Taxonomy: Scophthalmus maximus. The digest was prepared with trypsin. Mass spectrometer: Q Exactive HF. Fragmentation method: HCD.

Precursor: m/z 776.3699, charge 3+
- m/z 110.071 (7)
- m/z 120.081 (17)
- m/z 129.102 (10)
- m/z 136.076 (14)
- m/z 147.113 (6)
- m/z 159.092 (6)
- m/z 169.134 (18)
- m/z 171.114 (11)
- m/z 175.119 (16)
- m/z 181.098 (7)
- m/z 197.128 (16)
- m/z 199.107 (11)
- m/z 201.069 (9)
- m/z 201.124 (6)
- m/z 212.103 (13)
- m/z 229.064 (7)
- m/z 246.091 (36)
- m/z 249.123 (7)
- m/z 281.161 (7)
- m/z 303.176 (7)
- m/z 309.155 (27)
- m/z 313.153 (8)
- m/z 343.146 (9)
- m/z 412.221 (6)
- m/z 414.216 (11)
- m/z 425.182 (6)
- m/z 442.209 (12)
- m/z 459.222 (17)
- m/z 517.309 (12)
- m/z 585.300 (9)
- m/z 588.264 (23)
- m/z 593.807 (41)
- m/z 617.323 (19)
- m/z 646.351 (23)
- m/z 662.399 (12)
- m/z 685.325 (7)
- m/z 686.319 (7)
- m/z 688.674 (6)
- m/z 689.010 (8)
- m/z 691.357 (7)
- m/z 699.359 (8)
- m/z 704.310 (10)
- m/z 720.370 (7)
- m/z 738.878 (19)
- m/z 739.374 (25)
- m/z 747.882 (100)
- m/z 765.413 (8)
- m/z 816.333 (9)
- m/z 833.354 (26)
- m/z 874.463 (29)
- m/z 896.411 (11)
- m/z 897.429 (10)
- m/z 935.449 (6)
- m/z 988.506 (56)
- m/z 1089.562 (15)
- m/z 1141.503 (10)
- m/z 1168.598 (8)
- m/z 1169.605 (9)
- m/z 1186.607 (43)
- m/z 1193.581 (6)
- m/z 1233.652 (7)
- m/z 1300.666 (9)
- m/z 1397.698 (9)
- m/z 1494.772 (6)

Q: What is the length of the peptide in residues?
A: A total of 20 residues.

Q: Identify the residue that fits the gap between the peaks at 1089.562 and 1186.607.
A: The interval measures 97.045 and matches proline (P), residue mass 97.053.

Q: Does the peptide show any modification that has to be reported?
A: Nope.

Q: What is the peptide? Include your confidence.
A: MNPVFDEPPNPTNVEETLQR (prob. 99%)

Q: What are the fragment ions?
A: 175.119 y1, 303.176 y2, 517.309 y4, 646.351 y5, 874.463 y7, 988.506 y8, 1089.562 y9, 1186.607 y10, 593.807 y10²⁺, 1300.666 y11, 1397.698 y12, 699.359 y12²⁺, 1494.772 y13, 747.882 y13²⁺, 246.091 b2, 343.146 b3, 442.209 b4, 704.310 b6, 833.354 b7, 1141.503 b10, 1168.598 y10-H2O, 585.300 y10-NH3²⁺, 738.878 y13-H2O²⁺, 739.374 y13-NH3²⁺, 229.064 b2-NH3, 425.182 b4-NH3, 816.333 b7-NH3, 414.216 a4, 169.134 int. PV-CO, 171.114 int. PT-CO, 181.098 int. PT-H2O, 197.128 int. PV, 199.107 int. PT, 212.103 int. NP, 309.155 int. PPN, 313.153 int. NPT, 412.221 int. PTNV, 459.222 int. PVFD, 588.264 int. PVFDE, 120.081 imm. F, 1169.605 y10-H2O iso1

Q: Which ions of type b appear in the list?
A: b2, b3, b4, b6, b7 and b10.

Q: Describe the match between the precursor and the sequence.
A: That is an error of -0.9 ppm, since the calculated m/z is 776.3706.

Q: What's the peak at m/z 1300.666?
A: The signal at m/z 1300.666 is annotated y11: the last 11 residues (NPTNVEETLQR), charge 1+.